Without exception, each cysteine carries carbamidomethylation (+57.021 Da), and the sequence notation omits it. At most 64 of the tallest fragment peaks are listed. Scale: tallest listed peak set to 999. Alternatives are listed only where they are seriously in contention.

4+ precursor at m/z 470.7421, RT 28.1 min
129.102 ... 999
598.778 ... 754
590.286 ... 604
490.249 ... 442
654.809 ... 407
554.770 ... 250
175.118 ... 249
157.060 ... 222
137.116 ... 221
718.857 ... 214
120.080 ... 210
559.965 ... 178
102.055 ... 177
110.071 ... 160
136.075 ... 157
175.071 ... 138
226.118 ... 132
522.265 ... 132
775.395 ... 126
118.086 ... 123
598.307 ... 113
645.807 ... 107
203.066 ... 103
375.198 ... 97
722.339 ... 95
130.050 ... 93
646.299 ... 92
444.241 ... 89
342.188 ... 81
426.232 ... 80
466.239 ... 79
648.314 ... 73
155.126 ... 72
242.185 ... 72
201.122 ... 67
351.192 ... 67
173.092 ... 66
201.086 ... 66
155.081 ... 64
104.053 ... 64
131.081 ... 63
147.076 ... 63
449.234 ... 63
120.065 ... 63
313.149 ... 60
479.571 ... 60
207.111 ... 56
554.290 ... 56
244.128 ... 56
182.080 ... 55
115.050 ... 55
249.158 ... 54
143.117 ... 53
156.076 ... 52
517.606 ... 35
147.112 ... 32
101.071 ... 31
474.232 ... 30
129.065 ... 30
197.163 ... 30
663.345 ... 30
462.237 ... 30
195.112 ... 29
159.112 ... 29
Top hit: SDKLKEAETRAEFAER (prob. 99%)
Mods: none
Error: -2.3 ppm
Explained intensity: 52%
Order taken from the database: T9-R10, A11-E12, A14-E15
Labelled peaks:
mz,ion
102.055,E immonium
120.080,F immonium
173.092,int. EA-28
175.071,a2
175.118,y1
201.086,int. EA
203.066,b2
242.185,int. KL
244.128,int. DK
313.149,b3-18
342.188,b6-18^2
351.192,b6^2
375.198,y3
426.232,b4-18
444.241,b4
466.239,p-18^4
479.571,y12^3
490.249,y8^2
522.265,y4
554.770,y9^2
559.965,y14^3
590.286,y10^2
598.307,y15^3
645.807,y11-18^2
646.299,y11-17^2
654.809,y11^2
718.857,y12^2
722.339,y6
775.395,y13^2

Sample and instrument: The specimen is from Homo sapiens. Sample details: material: cell lysate; method: SILAC, Q Exactive; silac pair: MCF-10A vs MCF-7. Spectra were acquired by HCD fragmentation.